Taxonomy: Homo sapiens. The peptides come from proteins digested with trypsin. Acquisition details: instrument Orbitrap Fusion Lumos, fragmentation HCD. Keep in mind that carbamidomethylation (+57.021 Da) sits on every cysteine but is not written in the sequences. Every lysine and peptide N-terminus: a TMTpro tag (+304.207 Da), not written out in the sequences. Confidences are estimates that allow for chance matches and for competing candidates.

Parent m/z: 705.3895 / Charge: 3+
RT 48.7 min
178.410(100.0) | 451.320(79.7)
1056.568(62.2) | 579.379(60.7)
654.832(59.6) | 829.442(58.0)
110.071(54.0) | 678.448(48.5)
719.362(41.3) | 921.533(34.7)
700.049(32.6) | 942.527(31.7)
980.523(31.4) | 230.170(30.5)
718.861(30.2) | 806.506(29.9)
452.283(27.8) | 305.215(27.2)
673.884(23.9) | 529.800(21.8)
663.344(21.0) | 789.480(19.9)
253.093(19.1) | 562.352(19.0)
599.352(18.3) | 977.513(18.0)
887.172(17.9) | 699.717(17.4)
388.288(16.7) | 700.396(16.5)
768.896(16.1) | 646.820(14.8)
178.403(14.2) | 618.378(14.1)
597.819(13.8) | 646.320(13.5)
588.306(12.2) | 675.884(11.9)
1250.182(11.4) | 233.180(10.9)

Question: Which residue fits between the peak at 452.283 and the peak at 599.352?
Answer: Gap: 147.069 | Match: phenylalanine (F) | Residue mass: 147.068

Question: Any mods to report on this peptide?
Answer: No modifications to list.

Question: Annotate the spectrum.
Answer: 110.071 imm(H), 253.093 int. HD, 305.215 cleaved tag, 451.320 y1, 452.283 b1, 529.800 y6^2+, 562.352 y2-17, 579.379 y2, 599.352 b2, 646.320 b8-17^2+, 646.820 b8-17^2+ iso1, 654.832 b8^2+, 678.448 y3, 699.717 parent-17^3+, 700.049 parent-17^3+ iso1, 700.396 b3, 718.861 b9^2+, 719.362 b9^2+ iso1, 789.480 y4-17, 806.506 y4, 829.442 b4, 921.533 y5, 942.527 b5, 1056.568 b6

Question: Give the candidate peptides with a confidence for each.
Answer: FFTELNHDQVQK [99%]